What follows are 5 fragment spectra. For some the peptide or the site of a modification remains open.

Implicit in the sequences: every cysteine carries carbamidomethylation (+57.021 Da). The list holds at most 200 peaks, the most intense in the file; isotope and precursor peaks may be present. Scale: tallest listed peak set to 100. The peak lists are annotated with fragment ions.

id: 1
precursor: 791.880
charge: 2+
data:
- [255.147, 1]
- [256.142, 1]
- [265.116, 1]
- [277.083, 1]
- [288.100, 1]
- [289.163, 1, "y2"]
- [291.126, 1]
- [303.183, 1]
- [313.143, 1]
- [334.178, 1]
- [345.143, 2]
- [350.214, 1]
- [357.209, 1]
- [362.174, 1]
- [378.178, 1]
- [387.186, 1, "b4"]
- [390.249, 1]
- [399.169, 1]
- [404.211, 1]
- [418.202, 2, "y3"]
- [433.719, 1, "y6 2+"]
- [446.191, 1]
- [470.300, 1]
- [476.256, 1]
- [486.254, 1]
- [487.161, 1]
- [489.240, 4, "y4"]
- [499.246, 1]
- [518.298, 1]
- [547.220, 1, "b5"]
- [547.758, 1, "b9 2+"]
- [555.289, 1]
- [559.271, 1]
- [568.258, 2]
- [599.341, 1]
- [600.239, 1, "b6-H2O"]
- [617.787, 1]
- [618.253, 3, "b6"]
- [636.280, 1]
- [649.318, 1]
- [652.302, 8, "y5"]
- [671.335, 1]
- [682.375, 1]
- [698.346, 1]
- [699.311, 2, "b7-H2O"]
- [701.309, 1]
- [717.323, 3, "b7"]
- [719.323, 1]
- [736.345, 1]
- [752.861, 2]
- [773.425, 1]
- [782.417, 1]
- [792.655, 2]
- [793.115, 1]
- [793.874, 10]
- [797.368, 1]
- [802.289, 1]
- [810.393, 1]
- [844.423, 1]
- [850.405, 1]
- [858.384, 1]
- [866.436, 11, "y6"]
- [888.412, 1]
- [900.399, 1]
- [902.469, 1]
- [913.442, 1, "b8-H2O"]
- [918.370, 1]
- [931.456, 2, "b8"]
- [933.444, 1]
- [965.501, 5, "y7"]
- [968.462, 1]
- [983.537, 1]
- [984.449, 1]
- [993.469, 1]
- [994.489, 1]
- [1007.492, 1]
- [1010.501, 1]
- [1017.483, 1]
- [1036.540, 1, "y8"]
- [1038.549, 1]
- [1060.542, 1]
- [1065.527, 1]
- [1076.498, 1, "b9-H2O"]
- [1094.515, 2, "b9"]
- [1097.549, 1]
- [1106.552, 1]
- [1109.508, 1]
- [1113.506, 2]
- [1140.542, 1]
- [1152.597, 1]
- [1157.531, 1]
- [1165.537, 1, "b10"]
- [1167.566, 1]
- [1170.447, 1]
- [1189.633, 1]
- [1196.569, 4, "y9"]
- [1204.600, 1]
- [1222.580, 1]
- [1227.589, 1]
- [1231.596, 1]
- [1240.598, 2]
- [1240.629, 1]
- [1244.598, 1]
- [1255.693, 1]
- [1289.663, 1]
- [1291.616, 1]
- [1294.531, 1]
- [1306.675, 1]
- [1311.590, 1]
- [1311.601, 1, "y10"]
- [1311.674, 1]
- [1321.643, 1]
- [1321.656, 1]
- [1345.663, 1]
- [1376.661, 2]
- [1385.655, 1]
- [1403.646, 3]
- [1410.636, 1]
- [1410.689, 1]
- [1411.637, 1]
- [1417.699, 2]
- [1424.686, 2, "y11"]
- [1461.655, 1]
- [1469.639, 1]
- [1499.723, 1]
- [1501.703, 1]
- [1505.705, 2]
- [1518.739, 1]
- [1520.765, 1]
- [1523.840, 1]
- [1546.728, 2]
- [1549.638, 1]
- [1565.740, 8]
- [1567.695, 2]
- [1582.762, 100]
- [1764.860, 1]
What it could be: {"ASLDCAVK[hydroxyisobutyryl]YAENR": "90%"}

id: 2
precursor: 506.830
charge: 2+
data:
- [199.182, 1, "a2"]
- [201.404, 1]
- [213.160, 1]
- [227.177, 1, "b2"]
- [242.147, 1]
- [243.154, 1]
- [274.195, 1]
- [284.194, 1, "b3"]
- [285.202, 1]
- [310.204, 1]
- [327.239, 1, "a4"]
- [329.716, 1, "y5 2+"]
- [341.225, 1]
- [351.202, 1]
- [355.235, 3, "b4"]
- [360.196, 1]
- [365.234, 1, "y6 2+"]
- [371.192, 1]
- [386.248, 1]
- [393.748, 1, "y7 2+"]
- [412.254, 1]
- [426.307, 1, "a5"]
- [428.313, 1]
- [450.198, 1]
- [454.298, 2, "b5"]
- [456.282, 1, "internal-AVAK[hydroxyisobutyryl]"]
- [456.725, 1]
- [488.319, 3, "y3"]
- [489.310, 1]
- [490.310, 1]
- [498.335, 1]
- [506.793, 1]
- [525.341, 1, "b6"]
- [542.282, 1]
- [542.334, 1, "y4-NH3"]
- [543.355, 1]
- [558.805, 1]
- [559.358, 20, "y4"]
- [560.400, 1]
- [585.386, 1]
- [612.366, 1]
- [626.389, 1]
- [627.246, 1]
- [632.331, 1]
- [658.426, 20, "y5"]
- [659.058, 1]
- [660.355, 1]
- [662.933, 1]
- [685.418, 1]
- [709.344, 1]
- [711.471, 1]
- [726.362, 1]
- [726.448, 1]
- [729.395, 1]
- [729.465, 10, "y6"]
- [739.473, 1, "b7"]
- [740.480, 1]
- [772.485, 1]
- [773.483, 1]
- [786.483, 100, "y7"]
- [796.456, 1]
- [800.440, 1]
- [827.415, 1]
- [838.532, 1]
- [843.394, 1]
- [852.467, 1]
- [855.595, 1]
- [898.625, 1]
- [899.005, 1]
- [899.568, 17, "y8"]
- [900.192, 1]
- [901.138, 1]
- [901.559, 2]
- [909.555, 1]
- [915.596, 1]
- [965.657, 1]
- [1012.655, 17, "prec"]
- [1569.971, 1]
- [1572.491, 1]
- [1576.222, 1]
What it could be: {"ILGAVAK[hydroxyisobutyryl]VR": "90%"}

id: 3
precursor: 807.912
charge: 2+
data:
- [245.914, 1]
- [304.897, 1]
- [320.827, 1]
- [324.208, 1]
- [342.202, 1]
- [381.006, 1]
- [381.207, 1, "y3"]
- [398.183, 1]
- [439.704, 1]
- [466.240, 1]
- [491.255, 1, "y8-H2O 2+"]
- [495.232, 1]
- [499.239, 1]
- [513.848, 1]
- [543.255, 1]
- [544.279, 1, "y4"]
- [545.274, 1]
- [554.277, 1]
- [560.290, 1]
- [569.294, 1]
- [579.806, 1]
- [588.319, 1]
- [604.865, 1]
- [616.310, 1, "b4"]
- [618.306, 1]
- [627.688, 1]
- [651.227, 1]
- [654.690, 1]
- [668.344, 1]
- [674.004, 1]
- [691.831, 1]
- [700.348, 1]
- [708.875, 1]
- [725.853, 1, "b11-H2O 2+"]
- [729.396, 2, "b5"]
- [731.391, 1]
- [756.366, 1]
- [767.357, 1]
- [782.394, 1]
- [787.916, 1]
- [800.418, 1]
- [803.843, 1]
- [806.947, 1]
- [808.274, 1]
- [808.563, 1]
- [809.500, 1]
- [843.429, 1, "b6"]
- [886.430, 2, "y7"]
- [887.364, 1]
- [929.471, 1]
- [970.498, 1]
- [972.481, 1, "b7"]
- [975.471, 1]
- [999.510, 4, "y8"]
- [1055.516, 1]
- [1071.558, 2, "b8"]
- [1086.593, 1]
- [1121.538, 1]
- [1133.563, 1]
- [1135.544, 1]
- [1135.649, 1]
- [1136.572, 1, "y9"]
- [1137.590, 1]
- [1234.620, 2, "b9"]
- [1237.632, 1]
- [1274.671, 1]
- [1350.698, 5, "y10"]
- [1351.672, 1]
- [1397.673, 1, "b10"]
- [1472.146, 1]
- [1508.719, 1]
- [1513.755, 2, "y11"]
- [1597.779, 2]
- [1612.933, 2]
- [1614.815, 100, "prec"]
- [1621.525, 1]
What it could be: {"TYK[hydroxyisobutyryl]HINEVYYAK": "40%"}

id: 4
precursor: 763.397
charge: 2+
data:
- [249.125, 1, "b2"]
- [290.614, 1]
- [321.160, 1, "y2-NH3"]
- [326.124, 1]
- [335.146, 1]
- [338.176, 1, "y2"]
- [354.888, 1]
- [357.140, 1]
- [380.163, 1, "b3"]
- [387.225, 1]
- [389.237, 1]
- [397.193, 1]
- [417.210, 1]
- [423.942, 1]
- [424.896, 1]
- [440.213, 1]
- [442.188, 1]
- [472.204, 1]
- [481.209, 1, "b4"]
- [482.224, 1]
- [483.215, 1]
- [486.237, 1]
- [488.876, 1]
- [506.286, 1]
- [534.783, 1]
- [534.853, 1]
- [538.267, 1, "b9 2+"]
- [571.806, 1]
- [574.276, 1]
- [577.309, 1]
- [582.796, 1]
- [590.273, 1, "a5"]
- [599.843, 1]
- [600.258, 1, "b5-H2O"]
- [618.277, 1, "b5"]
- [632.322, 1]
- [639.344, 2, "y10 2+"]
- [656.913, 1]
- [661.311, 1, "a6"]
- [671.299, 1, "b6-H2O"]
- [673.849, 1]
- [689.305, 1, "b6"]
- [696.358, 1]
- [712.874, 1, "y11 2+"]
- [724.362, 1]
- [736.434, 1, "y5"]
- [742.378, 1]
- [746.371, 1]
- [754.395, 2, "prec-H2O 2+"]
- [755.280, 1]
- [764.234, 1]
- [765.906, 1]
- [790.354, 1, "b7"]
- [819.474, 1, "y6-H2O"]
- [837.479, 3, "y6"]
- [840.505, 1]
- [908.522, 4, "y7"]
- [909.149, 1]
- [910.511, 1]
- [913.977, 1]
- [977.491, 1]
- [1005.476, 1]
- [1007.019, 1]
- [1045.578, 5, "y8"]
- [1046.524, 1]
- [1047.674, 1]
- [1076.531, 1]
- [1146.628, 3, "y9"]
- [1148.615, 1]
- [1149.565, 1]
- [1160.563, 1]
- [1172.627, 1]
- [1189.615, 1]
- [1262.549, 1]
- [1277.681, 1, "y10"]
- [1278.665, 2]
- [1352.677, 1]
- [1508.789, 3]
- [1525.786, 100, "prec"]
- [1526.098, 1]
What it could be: {"TFMTHATK[hydroxyisobutyryl]AIYR": "85%"}

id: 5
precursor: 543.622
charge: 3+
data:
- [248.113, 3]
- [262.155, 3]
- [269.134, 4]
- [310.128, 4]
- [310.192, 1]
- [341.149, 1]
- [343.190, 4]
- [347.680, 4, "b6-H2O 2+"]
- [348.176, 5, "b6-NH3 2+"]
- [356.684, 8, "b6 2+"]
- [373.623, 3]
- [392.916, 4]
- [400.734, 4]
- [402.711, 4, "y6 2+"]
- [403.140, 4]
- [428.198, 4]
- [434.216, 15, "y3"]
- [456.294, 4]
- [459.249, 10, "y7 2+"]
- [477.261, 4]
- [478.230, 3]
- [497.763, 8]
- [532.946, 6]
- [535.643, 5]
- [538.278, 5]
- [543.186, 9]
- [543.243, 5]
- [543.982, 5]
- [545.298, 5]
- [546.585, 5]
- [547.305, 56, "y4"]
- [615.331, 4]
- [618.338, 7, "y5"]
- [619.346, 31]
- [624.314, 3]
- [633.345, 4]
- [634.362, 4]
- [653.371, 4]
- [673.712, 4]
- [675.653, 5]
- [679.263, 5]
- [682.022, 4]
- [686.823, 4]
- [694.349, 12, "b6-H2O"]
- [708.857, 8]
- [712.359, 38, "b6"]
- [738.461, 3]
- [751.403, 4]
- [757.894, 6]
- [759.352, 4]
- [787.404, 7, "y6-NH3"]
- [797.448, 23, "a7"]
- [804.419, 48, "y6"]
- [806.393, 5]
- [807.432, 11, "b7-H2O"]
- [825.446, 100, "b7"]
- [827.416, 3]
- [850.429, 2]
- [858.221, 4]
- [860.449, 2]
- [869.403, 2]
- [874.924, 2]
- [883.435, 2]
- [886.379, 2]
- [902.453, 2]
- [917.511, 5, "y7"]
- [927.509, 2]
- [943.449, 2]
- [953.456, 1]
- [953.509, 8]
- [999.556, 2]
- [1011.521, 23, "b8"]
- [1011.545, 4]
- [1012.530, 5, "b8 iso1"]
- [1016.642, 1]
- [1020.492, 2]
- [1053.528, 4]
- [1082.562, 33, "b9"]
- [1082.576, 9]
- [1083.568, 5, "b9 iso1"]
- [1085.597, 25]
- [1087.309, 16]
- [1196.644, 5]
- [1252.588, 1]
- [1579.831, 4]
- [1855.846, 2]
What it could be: {"TSHATK[hydroxyisobutyryl]IWAICVR": "40%"}

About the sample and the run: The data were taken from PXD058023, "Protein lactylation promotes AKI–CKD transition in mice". Biological source: Mus musculus. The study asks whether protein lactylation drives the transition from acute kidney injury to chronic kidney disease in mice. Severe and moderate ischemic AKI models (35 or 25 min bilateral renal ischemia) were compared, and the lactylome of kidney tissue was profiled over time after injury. The sample was digested using trypsin. Data acquired on timsTOF Pro. Fragment peaks have been charge-reduced to 1+ wherever their charge could be determined.